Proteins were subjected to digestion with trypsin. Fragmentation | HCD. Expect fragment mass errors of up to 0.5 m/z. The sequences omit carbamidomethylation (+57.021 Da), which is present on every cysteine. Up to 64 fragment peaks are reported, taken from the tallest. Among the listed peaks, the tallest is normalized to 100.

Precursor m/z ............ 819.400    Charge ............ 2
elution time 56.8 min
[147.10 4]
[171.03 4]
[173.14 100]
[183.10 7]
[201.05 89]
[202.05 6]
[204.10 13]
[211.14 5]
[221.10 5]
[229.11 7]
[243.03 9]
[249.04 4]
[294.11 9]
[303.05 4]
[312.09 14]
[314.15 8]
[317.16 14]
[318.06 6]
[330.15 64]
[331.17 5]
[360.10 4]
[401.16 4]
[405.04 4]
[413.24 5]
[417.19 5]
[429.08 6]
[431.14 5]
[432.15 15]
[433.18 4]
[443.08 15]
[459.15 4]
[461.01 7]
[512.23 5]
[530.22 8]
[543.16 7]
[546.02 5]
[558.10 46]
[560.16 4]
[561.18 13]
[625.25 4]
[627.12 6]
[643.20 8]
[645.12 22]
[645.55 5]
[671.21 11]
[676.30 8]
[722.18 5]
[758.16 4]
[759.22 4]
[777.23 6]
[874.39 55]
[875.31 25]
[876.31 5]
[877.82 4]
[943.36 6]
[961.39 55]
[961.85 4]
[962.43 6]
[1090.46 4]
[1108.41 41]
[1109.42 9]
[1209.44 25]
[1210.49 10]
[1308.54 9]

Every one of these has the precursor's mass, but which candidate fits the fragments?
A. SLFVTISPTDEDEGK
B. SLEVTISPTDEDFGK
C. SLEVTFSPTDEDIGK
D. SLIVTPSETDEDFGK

C, that is, SLEVTFSPTDEDIGK. Matched b and y ion counts: 6 for A, 10 for B, 17 for C and 5 for D.

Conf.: 99%
What each peak is: 147.10 y1, 173.14 a2, 183.10 b2-H2O, 201.05 b2, 204.10 y2, 312.09 b3-H2O, 317.16 y3, 330.15 b3, 401.16 a4, 429.08 b4, 432.15 y4, 433.18 y4 M+1, 512.23 b5-H2O, 530.22 b5, 543.16 y5-H2O, 561.18 y5, 676.30 y6, 759.22 y7-H2O, 777.23 y7, 874.39 y8, 875.31 y8 M+1, 943.36 y9-H2O, 961.39 y9, 962.43 b9, 1090.46 y10-H2O, 1108.41 y10, 1109.42 y10 M+1, 1209.44 y11, 1210.49 y11 M+1, 1308.54 y12